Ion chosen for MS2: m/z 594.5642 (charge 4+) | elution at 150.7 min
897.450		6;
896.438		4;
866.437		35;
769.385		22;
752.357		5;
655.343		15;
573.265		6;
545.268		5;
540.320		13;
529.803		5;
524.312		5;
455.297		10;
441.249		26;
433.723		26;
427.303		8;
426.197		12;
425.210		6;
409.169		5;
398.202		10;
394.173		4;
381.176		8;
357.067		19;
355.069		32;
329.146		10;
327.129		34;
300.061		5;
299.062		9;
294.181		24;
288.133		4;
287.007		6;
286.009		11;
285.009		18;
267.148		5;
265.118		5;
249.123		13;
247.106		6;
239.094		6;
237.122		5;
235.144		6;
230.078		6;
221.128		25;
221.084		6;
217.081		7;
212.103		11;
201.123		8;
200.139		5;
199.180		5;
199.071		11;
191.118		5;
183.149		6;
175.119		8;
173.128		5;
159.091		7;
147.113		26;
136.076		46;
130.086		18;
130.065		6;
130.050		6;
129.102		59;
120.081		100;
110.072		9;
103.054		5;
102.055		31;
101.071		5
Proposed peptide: KVNIKEVYTFASEPNDVFFK, 90%
Chemical formula: C112H167N25O32; Theoretical neutral mass: 2374.2209 Da; Backbone bonds with an ion: 8 of 19; From protein: Collagen alpha-3(VI) chain (COL6A3, P12111); Taxon: Homo sapiens; Order not shown by the fragments: K1-I4, K5-E13
Identified fragments: 102.06 imm(E) | 120.08 imm(F) | 129.10 y1-H2O | 130.09 y1-NH3 | 136.08 imm(Y) | 147.11 y1 | 199.07 int(SE-H2O) | 212.10 int(PN) | 217.08 int(SE) | 221.13 y3++ | 230.08 int(ND) | 237.12 int(YT-CO) | 247.11 int(YT-H2O) | 249.12 int(TF) | 265.12 int(YT) | 294.18 y2 | 327.13 int(PND) | 329.15 int(NDV) | 425.21 y7-NH3++ | 426.20 int(PNDV) | 427.30 a4 | 433.72 y7++ | 441.25 y3 | 455.30 b4 | 540.32 y4 | 573.27 int(PNDVF) | 655.34 y5 | 752.36 y6-NH3 | 769.39 y6 | 866.44 y7

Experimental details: Sample from Homo sapiens. Sample details: material: primary fibroblasts; treatment: untreated control; extract: nuclear protein fraction; method: LC-MS/MS Q Exactive, data-dependent, label-free. enzyme=trypsin. The method of fragmentation was HCD.